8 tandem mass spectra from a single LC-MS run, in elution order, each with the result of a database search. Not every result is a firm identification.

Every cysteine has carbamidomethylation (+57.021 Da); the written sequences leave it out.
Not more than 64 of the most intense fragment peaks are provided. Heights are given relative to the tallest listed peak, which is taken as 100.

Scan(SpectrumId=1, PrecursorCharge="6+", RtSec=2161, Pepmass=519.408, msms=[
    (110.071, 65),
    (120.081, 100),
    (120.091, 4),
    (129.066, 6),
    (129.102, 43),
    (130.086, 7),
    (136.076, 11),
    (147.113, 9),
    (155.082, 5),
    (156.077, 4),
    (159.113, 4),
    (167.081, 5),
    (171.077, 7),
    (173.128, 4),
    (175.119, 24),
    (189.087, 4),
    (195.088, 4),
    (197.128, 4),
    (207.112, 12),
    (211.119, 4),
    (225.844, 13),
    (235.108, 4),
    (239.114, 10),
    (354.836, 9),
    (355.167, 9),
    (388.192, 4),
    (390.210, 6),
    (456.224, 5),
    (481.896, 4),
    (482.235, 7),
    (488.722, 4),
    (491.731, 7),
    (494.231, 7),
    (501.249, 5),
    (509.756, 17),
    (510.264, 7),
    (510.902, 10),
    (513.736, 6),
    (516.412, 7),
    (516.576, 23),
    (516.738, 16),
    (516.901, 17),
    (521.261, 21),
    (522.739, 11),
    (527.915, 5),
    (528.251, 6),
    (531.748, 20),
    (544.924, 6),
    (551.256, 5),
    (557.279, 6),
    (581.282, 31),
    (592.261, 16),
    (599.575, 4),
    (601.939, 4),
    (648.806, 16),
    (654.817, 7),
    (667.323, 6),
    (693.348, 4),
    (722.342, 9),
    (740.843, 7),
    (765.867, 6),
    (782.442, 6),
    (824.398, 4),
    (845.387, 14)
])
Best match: HTMHVGR[Methyl]GGDVFGDTSFLSNHGGSSGSTHR (30%)
Measured neutral mass: 3110.404 Da
Interpreted peaks: 175.119 y1, 557.279 y5, 845.387 y9, 491.731 y10++, 592.261 y12++, 648.806 y13++, 722.342 y14++, 481.896 y14+++, 765.867 y15++, 510.902 y15+++, 601.939 y18+++, 239.114 b2, 531.748 b10++, 354.836 b10+++, 581.282 b11++, 654.817 b12++, 740.843 b14++, 494.231 b14+++, 527.915 b15+++, 522.739 b10-H2O++, 211.119 a2, 516.412 precursor-H2O^6, 516.576 precursor-NH3^6, 171.077 internal TS-H2O, 189.087 internal TS, 195.088 internal HG, 207.112 internal SF-CO, 235.108 internal SF, 110.071 Imm-H, 120.081 Imm-F, 482.235 y14+++ 13C, 516.738 precursor-NH3^6 13C, 516.901 precursor-NH3^6 13C2, 528.251 b15+++ 13C

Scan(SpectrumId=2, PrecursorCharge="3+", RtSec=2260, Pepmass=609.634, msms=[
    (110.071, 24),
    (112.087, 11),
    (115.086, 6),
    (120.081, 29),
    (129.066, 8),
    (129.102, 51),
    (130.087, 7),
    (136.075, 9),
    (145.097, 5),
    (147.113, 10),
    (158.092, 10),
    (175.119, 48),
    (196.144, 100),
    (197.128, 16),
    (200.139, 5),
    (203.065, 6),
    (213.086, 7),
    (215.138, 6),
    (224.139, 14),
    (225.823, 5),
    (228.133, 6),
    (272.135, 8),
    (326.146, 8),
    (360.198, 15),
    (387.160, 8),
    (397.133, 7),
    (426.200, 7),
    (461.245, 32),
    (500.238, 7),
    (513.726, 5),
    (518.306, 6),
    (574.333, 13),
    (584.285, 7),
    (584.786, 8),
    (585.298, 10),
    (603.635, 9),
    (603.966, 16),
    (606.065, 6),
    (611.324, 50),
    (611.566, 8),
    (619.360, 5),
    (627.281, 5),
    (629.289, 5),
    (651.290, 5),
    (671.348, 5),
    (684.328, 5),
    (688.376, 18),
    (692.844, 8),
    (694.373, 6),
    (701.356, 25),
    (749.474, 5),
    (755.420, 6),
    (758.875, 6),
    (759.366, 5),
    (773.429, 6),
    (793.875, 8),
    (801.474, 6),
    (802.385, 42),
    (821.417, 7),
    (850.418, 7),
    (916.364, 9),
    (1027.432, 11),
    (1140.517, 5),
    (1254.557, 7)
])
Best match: unknown
Measured neutral mass: 1825.880 Da

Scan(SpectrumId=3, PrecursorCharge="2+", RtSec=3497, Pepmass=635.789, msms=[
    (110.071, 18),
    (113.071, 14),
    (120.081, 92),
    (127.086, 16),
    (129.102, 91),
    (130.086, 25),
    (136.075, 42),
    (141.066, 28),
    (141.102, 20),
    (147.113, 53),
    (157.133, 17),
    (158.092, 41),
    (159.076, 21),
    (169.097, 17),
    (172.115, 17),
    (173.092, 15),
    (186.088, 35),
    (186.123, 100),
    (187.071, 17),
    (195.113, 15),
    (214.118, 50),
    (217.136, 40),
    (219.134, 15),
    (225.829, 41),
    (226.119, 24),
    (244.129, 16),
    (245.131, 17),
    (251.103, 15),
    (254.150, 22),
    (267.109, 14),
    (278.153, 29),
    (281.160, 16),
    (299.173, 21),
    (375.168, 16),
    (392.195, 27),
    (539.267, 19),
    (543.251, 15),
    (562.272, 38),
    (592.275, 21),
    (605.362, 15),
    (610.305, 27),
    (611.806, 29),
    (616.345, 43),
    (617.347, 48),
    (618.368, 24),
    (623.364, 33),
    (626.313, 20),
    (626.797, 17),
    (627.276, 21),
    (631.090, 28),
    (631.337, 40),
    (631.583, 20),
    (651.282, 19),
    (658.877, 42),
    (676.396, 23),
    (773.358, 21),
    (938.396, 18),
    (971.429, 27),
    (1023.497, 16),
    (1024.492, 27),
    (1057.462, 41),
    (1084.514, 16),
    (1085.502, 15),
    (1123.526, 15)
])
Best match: unidentified
Measured neutral mass: 1269.563 Da

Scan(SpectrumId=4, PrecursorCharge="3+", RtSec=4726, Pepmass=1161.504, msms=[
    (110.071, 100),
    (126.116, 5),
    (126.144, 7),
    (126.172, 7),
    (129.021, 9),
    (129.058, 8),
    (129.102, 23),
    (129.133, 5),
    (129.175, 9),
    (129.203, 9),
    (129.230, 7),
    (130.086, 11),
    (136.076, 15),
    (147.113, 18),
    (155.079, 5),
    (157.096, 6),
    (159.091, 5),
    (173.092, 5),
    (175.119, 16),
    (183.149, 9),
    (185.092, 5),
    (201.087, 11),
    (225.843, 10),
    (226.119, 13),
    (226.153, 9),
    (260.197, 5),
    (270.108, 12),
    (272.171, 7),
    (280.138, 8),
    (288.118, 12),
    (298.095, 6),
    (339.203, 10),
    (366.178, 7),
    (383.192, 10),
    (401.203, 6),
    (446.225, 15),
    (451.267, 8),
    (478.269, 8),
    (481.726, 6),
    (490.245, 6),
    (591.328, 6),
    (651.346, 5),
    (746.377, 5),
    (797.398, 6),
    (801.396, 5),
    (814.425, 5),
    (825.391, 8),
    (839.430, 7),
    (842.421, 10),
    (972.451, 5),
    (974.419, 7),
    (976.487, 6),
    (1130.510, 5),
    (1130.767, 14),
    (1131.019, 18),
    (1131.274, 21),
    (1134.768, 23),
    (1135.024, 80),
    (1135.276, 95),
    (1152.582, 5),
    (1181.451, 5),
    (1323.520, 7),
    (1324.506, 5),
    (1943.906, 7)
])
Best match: AESLIHCSQCENSGHPSCLDM[Oxidation]TMELVSMIK via the M+2 peak (35%); AESLIHCSQCENSGHPSCLDMTM[Oxidation]ELVSMIK via the M+2 peak (25%)
Measured neutral mass: 3481.490 Da (M+2 peak)
Interpreted peaks under the best match: 147.113 y1, 260.197 y2, 478.269 y4, 201.087 b2, 288.118 b3, 401.203 b4, 651.346 b6, 129.102 y1-H2O, 130.086 y1-NH3, 270.108 b3-H2O, 383.192 b4-H2O, 173.092 a2, 451.267 internal SLIH, 110.071 Imm-H

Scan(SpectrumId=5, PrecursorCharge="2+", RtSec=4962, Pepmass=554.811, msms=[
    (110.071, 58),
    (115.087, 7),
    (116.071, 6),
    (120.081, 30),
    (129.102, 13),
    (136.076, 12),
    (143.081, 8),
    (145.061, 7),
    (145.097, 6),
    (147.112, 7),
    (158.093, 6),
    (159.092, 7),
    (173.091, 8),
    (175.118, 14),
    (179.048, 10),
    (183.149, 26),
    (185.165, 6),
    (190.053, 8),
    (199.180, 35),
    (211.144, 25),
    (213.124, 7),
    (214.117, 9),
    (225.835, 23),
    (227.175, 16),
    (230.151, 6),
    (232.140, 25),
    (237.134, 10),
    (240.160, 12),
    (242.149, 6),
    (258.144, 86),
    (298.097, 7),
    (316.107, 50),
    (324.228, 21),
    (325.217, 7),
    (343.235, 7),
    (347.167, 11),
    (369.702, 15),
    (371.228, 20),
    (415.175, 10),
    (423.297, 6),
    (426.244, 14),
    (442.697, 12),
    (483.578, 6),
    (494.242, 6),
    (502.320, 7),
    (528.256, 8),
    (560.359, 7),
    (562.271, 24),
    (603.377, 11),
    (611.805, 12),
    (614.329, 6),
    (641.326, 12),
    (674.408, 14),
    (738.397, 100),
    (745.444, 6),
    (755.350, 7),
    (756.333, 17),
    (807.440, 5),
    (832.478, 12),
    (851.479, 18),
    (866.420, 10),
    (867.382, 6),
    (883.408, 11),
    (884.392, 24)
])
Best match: SGILPILVHC (99%)
Theoretical neutral mass: 1107.6111 Da
Bond coverage: 7 of 9
Measured neutral mass: 1107.607 Da
Interpreted peaks: 179.048 y1, 316.107 y2, 415.175 y3, 528.256 y4, 738.397 y6, 369.702 y6++, 851.479 y7, 426.244 y7++, 145.061 b2, 258.144 b3, 371.228 b4, 298.097 y2-H2O, 230.151 a3, 343.235 a4, 183.149 internal LP-CO, 199.180 internal IL-CO, 211.144 internal LP, 227.175 internal IL, 237.134 internal VH, 324.228 internal ILP, 423.297 internal PILV, 560.359 internal PILVH, 110.071 Imm-H

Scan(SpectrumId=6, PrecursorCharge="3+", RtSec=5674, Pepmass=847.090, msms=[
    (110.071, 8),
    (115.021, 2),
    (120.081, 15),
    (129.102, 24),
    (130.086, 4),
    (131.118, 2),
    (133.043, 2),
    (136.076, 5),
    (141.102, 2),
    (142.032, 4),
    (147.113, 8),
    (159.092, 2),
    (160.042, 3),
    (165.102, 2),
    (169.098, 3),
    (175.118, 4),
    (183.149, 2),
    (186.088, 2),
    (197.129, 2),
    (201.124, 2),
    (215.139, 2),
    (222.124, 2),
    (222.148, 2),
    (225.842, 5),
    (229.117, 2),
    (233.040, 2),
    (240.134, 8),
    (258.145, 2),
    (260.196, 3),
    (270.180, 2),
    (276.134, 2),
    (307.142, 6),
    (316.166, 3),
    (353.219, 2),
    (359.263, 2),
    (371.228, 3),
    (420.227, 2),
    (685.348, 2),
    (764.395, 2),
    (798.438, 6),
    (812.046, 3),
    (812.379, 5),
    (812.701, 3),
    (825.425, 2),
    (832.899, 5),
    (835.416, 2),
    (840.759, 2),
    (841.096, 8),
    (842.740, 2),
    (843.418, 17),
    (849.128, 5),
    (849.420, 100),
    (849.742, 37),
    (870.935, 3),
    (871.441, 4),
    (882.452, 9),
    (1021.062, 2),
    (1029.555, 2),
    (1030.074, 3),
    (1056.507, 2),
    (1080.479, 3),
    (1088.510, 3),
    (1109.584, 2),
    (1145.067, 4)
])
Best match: EKLTELM[Oxidation]FEQYNIPAFFLCK via the M+2 peak (90%)
Theoretical neutral mass: 2536.2382 Da
Bond coverage: 7 of 19
Measured neutral mass: 2538.248 Da (M+2 peak)
Interpreted peaks: 147.113 y1, 307.142 y2, 420.227 y3, 882.452 y7, 1109.584 y9, 258.145 b2, 371.228 b3, 129.102 y1-H2O, 130.086 y1-NH3, 240.134 b2-H2O, 353.219 b3-H2O, 316.166 internal PAF, 120.081 Imm-F, 133.043 Imm-C(cam), 136.076 Imm-Y

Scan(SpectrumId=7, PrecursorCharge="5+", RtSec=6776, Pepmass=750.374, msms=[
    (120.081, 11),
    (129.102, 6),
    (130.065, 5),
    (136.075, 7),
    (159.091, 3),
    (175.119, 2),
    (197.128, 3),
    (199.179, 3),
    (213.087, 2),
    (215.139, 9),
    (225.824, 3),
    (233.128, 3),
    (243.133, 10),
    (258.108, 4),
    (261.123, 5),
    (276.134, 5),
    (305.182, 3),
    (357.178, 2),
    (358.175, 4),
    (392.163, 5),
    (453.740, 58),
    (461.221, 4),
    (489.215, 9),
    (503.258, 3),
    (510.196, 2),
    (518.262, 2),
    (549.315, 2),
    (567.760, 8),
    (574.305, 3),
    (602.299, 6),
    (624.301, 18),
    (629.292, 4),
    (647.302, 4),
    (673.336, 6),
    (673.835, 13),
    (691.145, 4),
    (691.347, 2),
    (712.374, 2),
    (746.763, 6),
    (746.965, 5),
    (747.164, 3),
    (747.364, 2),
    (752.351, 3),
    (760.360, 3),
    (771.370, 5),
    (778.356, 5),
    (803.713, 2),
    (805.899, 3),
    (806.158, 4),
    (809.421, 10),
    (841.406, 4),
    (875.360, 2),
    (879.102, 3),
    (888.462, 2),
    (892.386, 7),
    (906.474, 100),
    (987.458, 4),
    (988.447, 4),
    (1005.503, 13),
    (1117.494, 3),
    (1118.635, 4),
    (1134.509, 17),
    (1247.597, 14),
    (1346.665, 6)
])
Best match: SPLAGDFITM[Oxidation]QCRELFQEMNIELVPPYMIASK via the M+3 peak (50%); SPLAGDFITMQCRELFQEM[Oxidation]NIELVPPYMIASK via the M+3 peak (5%)
Measured neutral mass: 3746.834 Da (M+3 peak)
Interpreted peaks under the best match: 305.182 y3, 549.315 y5, 712.374 y6, 809.421 y7, 906.474 y8, 453.740 y8++, 1118.635 y10, 1005.503 y17++, 129.102 y1-H2O, 888.462 y8-H2O, 197.128 internal VP, 215.139 internal IT, 233.128 internal PY-CO, 243.133 internal EL, 258.108 internal QE, 261.123 internal PY, 276.134 internal FQ, 357.178 internal NIE, 358.175 internal PPY, 392.163 internal PYM, 489.215 internal PPYM, 518.262 internal ELFQ, 602.299 internal PPYMI, 673.336 internal PPYMIA, 120.081 Imm-F, 136.075 Imm-Y

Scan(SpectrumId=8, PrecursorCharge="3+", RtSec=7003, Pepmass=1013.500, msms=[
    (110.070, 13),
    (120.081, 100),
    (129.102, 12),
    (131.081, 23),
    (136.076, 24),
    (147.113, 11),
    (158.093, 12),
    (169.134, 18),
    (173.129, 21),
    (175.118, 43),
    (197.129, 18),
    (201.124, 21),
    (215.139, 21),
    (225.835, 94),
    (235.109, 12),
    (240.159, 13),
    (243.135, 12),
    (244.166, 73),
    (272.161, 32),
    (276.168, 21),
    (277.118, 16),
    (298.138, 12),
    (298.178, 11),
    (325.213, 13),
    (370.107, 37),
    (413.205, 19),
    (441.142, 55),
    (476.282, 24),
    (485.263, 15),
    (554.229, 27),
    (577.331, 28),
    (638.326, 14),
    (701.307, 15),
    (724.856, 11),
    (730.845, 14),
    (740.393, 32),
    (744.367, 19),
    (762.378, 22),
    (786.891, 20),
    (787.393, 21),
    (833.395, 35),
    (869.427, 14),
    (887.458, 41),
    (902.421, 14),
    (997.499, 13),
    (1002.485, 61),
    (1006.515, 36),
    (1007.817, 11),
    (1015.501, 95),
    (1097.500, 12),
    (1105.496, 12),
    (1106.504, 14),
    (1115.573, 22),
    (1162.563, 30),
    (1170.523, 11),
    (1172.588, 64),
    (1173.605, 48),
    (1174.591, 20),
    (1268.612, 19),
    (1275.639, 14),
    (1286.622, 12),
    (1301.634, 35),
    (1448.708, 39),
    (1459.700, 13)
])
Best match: unassigned
Measured neutral mass: 3037.478 Da

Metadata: Species: Homo sapiens. Peptides were generated by digestion with trypsin. Acquisition details: instrument Q Exactive, fragmentation HCD.